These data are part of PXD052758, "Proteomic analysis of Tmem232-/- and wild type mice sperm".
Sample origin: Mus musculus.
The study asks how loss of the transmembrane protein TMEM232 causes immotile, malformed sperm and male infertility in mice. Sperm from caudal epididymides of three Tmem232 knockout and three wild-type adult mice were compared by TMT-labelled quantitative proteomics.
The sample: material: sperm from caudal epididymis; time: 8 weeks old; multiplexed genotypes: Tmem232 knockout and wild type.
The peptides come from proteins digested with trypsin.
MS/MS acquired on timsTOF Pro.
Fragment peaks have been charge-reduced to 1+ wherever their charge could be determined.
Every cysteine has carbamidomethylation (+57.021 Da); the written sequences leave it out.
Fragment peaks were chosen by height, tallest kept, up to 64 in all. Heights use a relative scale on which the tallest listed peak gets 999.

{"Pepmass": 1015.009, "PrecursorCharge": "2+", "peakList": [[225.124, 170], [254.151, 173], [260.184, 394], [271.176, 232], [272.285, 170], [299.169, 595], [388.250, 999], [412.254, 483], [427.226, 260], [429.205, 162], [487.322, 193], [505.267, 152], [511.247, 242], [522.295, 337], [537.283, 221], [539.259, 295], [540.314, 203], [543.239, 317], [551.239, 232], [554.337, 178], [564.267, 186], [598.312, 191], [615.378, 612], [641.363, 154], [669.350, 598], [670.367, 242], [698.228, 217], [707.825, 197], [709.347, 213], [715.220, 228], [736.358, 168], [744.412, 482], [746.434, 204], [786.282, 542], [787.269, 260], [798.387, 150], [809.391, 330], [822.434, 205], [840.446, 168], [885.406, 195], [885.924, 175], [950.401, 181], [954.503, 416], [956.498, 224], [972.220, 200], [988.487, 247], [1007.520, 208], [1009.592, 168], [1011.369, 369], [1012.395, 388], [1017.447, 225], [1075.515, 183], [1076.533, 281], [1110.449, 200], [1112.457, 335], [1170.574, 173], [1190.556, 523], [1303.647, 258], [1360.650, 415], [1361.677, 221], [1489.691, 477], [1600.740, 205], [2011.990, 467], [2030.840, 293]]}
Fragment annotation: b2-NH3 225.124; a3 271.176; b3 299.169; y3 388.250; b4 412.254; internal QGLQ 427.226; y4 487.322; b5-H2O 522.295; b5 540.314; y5 615.378; b6 669.350; b7-NH3 709.347; y13-H2O^2 736.358; y6 744.412; y14^2 809.391; b8-NH3 822.434; y16-NH3^2 885.924; b9 954.503; y8 988.487; y9 1075.515; b11 1170.574; y10 1190.556; y11 1303.647; y12 1360.650; y13 1489.691; y14-NH3 1600.740
Best hit: LQGLQEGLDSEDEQVQIK (0.99)
Theoretical neutral mass: 2028.0011 Da
Share of listed intensity explained: 50%
Bond coverage: 13 of 17
Order not shown by the fragments: L1-G3, Q16-K18